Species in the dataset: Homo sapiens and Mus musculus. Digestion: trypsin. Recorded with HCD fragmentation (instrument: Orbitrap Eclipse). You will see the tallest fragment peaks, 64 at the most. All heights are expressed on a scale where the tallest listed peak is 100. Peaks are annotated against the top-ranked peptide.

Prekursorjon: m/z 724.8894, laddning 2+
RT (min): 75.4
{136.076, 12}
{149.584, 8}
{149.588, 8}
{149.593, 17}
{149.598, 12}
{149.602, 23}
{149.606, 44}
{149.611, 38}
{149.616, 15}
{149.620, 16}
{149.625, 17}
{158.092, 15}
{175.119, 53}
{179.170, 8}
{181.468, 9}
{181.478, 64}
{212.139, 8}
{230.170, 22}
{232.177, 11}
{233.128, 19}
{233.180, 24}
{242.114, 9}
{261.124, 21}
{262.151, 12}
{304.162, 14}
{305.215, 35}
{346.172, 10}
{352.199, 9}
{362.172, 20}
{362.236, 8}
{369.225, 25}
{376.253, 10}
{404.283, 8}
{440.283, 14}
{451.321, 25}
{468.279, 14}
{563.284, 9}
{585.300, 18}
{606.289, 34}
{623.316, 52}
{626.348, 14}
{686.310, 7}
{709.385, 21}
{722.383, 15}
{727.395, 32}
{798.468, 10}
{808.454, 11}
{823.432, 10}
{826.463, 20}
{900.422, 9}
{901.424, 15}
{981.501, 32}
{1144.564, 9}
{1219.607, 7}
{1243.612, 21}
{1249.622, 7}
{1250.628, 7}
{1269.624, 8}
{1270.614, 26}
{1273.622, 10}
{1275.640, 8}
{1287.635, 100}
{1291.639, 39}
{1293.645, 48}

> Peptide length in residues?
The peptide is 10 residues long.

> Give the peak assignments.
imm Y: 136.076
y1-NH3: 158.092
y1: 175.119
y2: 262.151
tag ion: 305.215
y3-NH3: 346.172
internal-PYT: 362.172
a1: 440.283
b1: 468.279
y5-NH3: 606.289
y5: 623.316
b3: 626.348
b4-H2O: 709.385
y6: 722.383
b4: 727.395
a5: 798.468
b5-H2O: 808.454
y7: 823.432
b5: 826.463
y9: 981.501

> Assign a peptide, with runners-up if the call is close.
1) (+304.21)-YGTTVPYTSR | 0.99

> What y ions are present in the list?
y1, y2, y5, y6, y7 and y9.

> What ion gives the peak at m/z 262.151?
Assignment for m/z 262.151: y2, i.e. the last 2 residues (SR), charge 1+.